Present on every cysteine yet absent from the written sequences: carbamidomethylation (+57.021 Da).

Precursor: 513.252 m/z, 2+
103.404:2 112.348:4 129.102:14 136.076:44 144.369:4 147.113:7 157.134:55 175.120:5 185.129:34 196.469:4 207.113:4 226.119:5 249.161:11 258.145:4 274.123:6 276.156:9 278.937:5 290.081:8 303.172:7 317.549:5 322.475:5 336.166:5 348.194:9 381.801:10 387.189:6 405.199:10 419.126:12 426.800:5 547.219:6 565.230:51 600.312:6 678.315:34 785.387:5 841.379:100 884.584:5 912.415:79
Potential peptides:
  IAYLCEEK (almost certain, 99%)
Modifications: only the fixed ones | Bonds covered: 7 of 7 | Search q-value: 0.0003 | Protein match: Clathrin heavy chain (PBANKA_1434700, A0A509ARS1) | Organism: Plasmodium berghei | Observed mass: 1024.489 Da | Residues the ladder does not order: none
Peak identities: {"129.102": "y1-H2O", "136.076": "immonium Y", "147.113": "y1", "157.134": "a2", "185.129": "b2", "258.145": "y2-H2O", "274.123": "internal-LC", "276.156": "y2", "290.081": "internal-CE", "348.194": "b3", "387.189": "y3-H2O", "405.199": "y3", "419.126": "internal-CEE", "547.219": "y4-H2O", "565.230": "y4", "678.315": "y5", "841.379": "y6", "912.415": "y7"}

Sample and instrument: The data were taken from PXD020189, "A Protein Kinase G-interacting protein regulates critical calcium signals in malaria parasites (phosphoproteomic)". organism=Plasmodium berghei ANKA. The study examines how the cGMP-dependent protein kinase PKG controls calcium signals in malaria parasites through its partner protein ICM1. Phosphoproteomic analysis in Plasmodium berghei gametocytes maps a densely phosphorylated ICM1 region whose phosphorylation depends on PKG activity. Proteins separated by SDS-PAGE, 180-220 kDa band excised, in-gel trypsin digestion, TiO2 then Fe-NTA phosphopeptide enrichment; nanoLC C18 90 min gradient, Orbitrap Fusion Lumos DDA with HCD. The proteins underwent trypsin digestion. The mass spectrometer used for acquisition was Orbitrap Fusion Lumos.